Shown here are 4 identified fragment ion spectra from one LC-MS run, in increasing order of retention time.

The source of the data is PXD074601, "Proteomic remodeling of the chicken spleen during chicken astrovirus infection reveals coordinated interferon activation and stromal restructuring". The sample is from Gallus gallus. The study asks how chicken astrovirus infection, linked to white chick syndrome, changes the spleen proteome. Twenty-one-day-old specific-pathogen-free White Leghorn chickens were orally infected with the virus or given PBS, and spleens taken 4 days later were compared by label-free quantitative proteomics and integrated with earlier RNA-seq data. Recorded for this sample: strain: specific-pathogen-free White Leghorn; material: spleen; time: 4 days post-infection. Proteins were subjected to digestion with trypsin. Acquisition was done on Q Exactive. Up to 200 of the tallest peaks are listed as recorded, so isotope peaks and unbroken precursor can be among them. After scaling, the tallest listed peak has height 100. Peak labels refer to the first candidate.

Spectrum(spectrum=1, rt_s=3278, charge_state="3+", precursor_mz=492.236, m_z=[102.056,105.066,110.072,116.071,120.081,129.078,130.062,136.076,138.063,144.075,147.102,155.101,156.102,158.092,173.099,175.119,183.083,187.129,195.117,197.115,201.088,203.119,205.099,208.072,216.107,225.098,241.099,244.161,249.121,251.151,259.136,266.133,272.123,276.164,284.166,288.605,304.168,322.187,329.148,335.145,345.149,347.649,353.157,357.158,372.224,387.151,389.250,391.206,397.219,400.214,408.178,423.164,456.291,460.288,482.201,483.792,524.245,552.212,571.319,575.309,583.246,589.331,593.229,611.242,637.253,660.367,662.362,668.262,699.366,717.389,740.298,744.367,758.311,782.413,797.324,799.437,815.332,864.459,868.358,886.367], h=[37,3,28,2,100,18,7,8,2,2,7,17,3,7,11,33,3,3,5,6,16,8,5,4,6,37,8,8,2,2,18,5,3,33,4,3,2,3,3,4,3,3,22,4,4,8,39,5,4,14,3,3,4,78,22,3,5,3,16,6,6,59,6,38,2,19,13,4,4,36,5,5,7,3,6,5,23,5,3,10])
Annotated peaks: 175.119 y1, 276.164 y2, 389.250 y3, 460.288 y4, 589.331 y5, 660.367 y6, 717.389 y7, 864.459 y8, 225.098 b2, 353.157 b3, 482.201 b4, 611.242 b5, 758.311 b6, 815.332 b7, 886.367 b8, 158.092 y1-17, 372.224 y3-17, 571.319 y5-18, 335.145 b3-18, 593.229 b5-18, 740.298 b6-18, 797.324 b7-18, 868.358 b8-18, 583.246 a5, 201.088 int. AE, 205.099 int. FG, 272.123 int. AEA, 329.148 int. GAEA, 387.151 int. QEE, 102.056 Imm-E, 110.072 Imm-H, 120.081 Imm-F
Proposed peptide: SHQEEFGAEALTR
Assignment confidence: 0.99
Not ruled out: n/a
Calculated monoisotopic mass: 1473.6848 Da; Bonds covered: 11 of 12

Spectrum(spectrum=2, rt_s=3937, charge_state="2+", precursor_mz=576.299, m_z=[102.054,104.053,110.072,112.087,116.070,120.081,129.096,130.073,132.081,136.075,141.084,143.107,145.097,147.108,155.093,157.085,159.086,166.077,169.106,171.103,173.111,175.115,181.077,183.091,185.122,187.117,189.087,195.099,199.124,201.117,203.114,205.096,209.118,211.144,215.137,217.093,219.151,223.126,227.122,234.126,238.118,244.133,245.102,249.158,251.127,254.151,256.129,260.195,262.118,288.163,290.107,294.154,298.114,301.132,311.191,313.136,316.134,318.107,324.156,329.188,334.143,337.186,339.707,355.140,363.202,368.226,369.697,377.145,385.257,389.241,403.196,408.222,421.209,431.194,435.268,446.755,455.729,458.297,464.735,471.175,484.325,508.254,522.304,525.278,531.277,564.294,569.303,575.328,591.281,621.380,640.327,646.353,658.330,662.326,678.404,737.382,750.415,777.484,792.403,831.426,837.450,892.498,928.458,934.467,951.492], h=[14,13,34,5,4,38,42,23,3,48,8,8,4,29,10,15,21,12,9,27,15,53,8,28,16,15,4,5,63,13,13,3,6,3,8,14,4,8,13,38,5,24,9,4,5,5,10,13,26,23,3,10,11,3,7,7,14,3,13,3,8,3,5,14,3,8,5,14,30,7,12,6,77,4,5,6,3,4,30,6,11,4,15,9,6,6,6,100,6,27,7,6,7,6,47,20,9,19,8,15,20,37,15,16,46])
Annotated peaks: 435.268 y3, 522.304 y4, 621.380 y5, 311.191 y5^2, 750.415 y6, 837.450 y7, 951.492 y8, 934.467 y8-17, 531.277 y9-18^2, 112.087 Imm-R-17, 120.081 Imm-F
Proposed peptide: AQNSEVSFLR with an M+1 precursor
Assignment confidence: 0.90
Not ruled out: n/a
Calculated monoisotopic mass: 1149.5778 Da; Bonds covered: 6 of 9

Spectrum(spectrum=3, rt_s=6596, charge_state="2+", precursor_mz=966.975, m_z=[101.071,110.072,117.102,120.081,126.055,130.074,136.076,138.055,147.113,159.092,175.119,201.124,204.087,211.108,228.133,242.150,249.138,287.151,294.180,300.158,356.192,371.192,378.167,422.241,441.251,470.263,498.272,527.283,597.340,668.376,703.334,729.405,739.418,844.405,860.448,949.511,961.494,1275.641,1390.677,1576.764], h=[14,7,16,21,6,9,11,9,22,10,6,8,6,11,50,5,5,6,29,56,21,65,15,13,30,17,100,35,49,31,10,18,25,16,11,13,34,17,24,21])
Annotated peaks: 147.113 y1, 422.241 y3, 729.405 y6, 860.448 y7, 961.494 y8, 1275.641 y11, 1390.677 y12, 1576.764 y13, 228.133 b2, 356.192 b3, 844.405 y14-17^2, 211.108 b2-17, 101.071 Imm-Q, 110.072 Imm-H, 120.081 Imm-F, 159.092 Imm-W
Proposed peptide: VQQWDSNITMGHLFQK with an M+1 precursor
Assignment confidence: 0.98
Not ruled out: n/a
Calculated monoisotopic mass: 1930.9360 Da; Bonds covered: 9 of 15

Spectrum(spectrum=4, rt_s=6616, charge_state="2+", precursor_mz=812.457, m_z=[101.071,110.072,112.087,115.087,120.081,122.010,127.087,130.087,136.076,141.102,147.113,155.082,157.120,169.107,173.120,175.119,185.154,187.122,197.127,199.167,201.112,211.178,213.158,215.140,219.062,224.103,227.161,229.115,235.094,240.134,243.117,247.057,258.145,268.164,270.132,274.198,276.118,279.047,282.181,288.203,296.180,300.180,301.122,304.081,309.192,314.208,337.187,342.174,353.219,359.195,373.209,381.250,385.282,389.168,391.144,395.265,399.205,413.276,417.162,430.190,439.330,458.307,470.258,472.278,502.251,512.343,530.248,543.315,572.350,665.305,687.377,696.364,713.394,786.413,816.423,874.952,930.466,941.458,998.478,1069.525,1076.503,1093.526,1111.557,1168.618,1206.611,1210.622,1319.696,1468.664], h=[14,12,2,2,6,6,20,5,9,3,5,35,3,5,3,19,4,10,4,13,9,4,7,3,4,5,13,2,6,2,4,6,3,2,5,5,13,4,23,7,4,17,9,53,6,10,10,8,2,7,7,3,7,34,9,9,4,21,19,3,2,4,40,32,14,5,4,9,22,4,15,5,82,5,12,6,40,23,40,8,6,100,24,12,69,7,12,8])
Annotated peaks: 147.113 y1, 472.278 y4, 543.315 y5, 941.458 y9, 998.478 y10, 1111.557 y11, 1210.622 y12, 413.276 b4, 512.343 b5, 130.087 y1-17, 258.145 y2-18, 282.181 b3-18, 395.265 b4-18, 385.282 a4
Proposed peptide: VSLLVLGPGDEAPVEK with an M+1 precursor
Assignment confidence: 0.90
Not ruled out: n/a
Calculated monoisotopic mass: 1621.8927 Da; Bonds covered: 7 of 15